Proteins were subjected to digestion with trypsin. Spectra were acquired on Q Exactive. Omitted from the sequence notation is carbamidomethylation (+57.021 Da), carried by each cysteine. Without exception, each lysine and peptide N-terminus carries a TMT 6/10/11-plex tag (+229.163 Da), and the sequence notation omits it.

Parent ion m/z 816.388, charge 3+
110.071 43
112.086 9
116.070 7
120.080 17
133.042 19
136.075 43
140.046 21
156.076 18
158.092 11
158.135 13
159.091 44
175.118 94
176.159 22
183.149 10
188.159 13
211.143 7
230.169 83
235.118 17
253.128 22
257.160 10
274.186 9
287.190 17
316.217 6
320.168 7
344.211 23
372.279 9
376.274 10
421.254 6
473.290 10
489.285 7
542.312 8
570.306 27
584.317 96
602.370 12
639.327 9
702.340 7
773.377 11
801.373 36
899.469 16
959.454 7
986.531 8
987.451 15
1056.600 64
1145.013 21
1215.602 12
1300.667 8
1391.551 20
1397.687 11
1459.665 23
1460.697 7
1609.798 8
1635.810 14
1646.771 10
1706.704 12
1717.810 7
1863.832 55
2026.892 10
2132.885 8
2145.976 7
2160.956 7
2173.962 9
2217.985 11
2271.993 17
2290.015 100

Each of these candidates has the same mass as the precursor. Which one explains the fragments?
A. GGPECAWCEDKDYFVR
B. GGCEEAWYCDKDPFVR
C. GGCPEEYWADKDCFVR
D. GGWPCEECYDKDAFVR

GGPECAWCEDKDYFVR (A). Per candidate, the matched b and y ions number 19 for A, 8 for B, 9 for C and 9 for D.

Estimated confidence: secure
Matched peaks:
- y1, 175.118
- y2, 274.186
- y3, 421.254
- y4, 584.317
- y6, 1056.600
- y8, 1300.667
- y9, 1460.697
- y10, 1646.771
- y11, 1717.810
- y15, 2160.956
- b1, 287.190
- b2, 344.211
- b4, 570.306
- b6, 801.373
- b7, 987.451
- b10, 1391.551
- b12, 1863.832
- b13, 2026.892
- b14, 2173.962
- y1-NH3, 158.092
- y2-NH3, 257.160
- a2, 316.217
- a4, 542.312
- a6, 773.377
- a7, 959.454
- a14, 2145.976
- int. DK, 473.290
- immonium R-NH3, 112.086
- immonium F, 120.080
- immonium C(cam), 133.042
- immonium Y, 136.075
- immonium W, 159.091
- cleaved tag, 230.169